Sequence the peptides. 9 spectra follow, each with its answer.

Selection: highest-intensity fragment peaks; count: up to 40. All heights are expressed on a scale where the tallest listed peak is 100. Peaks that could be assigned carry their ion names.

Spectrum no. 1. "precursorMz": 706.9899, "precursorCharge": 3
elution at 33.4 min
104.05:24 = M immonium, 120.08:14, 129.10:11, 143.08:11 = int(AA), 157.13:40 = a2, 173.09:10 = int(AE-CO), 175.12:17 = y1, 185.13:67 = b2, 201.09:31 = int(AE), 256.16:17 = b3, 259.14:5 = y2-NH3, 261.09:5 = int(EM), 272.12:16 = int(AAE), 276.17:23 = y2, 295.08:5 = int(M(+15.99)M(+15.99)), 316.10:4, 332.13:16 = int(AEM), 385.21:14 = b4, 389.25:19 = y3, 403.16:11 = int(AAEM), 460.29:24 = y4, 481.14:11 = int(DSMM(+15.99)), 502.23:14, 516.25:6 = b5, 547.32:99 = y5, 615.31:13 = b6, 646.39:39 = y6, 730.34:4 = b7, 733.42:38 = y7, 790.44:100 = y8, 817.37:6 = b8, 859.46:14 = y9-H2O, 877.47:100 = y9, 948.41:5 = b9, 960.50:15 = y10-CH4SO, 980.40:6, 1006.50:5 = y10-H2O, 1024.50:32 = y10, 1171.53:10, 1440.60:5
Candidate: IAAEMVDSMM(+15.99)M(+15.99)SGSVSAITR
Confidence: fairly high, 90%
Other contenders: IAAEMVDSM(+15.99)MM(+15.99)SGSVSAITR (very low, 10%)
Too few site-determining ions to place the modification firmly.
Molecular formula: C84H147N23O32S4 | Explained intensity: 93%

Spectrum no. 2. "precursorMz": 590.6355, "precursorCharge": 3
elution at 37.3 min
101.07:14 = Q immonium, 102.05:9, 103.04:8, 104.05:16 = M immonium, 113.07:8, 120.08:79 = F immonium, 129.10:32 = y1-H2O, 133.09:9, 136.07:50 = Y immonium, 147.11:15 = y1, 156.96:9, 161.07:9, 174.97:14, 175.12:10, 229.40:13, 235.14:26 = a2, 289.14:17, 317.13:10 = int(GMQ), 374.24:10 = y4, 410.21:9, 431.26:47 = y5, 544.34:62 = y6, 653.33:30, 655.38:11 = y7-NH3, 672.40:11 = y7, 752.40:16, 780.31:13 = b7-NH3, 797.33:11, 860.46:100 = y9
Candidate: VYANSDFIGMQLGGAVK
Confidence: fairly high, 90%
Molecular formula: C79H124N20O24S | Explained intensity: 74%

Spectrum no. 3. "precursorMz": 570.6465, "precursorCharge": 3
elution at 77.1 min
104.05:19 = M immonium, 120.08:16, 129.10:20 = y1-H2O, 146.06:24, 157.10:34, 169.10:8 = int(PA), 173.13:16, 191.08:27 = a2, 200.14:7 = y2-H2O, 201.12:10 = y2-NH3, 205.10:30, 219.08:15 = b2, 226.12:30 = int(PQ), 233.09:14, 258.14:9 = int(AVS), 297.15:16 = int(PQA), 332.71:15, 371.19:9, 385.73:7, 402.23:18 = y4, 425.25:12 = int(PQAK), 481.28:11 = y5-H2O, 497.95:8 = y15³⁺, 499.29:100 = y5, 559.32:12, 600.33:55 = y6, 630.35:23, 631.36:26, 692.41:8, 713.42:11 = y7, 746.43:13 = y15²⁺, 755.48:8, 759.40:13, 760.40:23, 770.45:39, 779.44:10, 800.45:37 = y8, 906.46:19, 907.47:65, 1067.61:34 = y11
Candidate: MSPQAKPAVSITPPSAK
Confidence: fairly high, 90%
Molecular formula: C75H128N20O23S | Explained intensity: 53%

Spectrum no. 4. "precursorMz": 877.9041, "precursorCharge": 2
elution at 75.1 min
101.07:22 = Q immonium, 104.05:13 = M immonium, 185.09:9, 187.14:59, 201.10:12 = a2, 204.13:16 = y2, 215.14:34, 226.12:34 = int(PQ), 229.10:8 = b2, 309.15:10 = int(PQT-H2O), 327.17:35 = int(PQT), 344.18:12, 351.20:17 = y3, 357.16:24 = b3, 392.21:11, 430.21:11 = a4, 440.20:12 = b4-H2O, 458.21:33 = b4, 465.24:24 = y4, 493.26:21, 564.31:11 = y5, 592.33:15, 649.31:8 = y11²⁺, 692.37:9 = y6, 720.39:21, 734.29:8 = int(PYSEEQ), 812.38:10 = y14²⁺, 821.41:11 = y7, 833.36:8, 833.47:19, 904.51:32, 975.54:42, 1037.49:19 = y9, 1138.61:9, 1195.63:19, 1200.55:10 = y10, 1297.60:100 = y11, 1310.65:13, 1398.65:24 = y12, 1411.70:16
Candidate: MPQTPYSEEQVNFGK
Confidence: high, 99%
Molecular formula: C77H115N19O26S | Explained intensity: 59%

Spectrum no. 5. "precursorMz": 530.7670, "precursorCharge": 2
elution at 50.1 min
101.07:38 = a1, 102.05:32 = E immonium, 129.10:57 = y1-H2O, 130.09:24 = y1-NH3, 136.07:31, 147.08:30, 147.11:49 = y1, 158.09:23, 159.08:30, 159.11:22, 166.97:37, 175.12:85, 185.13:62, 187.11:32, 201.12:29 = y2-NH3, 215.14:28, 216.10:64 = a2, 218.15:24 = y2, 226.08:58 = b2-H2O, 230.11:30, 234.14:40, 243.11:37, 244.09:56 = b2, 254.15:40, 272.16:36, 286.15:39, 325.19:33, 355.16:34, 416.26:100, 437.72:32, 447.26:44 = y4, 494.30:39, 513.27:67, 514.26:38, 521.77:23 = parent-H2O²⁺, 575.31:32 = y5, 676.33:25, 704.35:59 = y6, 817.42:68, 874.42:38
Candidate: QDIEQTQAK
Confidence: high, 99%
Molecular formula: C43H73N13O18 | Explained intensity: 35%

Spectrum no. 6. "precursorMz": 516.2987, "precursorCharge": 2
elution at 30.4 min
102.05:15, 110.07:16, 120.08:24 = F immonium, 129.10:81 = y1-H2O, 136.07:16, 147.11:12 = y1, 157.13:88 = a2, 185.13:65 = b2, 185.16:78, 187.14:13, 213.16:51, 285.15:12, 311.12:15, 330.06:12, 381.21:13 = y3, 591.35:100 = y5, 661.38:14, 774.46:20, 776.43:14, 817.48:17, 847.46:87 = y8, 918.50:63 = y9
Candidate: IAAGQPLSFK
Confidence: high, 99%
Molecular formula: C48H78N12O13 | Explained intensity: 65%

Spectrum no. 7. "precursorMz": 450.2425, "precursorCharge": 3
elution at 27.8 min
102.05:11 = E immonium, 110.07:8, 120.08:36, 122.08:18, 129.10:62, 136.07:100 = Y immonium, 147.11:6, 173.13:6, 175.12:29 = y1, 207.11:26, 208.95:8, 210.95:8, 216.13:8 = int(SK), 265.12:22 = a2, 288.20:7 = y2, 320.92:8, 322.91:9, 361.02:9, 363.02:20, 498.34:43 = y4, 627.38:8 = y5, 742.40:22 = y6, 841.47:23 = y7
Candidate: YESKVDEPIIR
Confidence: high, 99%
Molecular formula: C60H97N15O20 | Explained intensity: 55%

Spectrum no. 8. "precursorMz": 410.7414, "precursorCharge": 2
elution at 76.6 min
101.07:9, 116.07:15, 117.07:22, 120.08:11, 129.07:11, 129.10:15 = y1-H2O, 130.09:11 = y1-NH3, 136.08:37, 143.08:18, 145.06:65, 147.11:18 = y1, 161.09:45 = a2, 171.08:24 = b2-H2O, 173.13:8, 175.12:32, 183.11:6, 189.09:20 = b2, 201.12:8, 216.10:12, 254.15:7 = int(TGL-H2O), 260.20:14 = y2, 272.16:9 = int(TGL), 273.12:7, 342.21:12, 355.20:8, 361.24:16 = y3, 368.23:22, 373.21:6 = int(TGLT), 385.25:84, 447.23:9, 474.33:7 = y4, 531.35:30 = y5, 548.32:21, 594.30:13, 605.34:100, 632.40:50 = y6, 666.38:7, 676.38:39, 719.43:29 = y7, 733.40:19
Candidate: TSTGLTLK
Confidence: high, 99%
Molecular formula: C35H65N9O13 | Explained intensity: 34%

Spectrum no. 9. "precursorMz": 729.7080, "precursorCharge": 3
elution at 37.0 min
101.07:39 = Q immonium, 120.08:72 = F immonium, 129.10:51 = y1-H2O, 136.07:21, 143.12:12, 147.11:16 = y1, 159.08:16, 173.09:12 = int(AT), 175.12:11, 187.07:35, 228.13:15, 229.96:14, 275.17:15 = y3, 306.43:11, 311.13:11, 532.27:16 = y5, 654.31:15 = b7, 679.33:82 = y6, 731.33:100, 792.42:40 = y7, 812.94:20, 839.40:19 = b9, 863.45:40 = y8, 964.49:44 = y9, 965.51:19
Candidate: VSSHATAQGVDGLTAIFEQAGK
Confidence: fairly high, 90%
Molecular formula: C94H151N27O33 | Explained intensity: 62%

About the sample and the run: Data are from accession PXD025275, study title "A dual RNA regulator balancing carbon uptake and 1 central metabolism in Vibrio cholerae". Sample from Vibrio cholerae O1 biovar El Tor str. N16961. Experimental condition: material: cell lysate immunoprecipitate; genotype: wild type with SPA-tagged vcdP over-expression plasmid; treatment: anti-FLAG pull-down; medium: LB; time: mid-log phase. For digestion, trypsin was used. The instrument in this experiment was Q Exactive Plus; ions were fragmented by HCD.